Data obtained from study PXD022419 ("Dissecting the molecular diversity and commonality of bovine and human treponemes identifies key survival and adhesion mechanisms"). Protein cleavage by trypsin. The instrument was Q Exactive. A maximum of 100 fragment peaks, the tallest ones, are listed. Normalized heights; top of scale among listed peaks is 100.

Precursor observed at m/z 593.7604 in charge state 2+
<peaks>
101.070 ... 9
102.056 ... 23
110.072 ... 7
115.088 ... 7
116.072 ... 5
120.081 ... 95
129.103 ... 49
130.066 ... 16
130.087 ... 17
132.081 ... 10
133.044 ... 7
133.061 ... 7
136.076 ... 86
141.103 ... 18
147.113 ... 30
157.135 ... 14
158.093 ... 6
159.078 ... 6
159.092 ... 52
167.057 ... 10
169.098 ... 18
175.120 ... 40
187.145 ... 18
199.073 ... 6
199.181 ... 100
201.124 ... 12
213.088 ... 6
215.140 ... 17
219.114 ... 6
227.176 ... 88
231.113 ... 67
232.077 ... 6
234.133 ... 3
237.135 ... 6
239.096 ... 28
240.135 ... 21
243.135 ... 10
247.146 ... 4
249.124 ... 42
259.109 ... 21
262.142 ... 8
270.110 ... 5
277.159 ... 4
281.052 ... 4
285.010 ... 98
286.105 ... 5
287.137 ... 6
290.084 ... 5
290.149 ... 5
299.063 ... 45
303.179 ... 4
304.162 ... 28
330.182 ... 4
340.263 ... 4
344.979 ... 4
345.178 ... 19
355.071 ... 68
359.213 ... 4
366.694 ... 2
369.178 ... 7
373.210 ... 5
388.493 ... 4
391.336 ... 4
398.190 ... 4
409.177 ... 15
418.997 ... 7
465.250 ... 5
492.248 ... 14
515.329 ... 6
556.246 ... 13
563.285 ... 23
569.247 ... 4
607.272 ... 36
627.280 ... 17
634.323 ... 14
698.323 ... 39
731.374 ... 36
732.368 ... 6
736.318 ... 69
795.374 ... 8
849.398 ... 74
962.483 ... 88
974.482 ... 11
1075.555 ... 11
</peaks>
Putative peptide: EFDPAAFM(+15.99)DK (firm, 99%)
Modified residues: oxidation on M8
Error: +4.2 ppm
Backbone bonds with an ion: 7 of 9
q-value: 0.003
Protein match: 3-oxoacyl-[acyl-carrier-protein] synthase 2 (HMPREF9195_00445, A0AA87NNG3)
Precursor neutral mass: 1185.506 Da
Marked peaks:
imm F	120.08
y1-H2O	129.10
a2	249.12
y6	698.32
y7-CH4SO	731.37
y1	147.11
y5-CH4SO	563.29
a1	102.06
b2-H2O	259.11
y3-CH4SO	345.18
y1-NH3	130.09
y5	627.28
y3	409.18
y6-CH4SO	634.32
y4-CH4SO	492.25
y4	556.25
y2	262.14
y7	795.37
y7++	398.19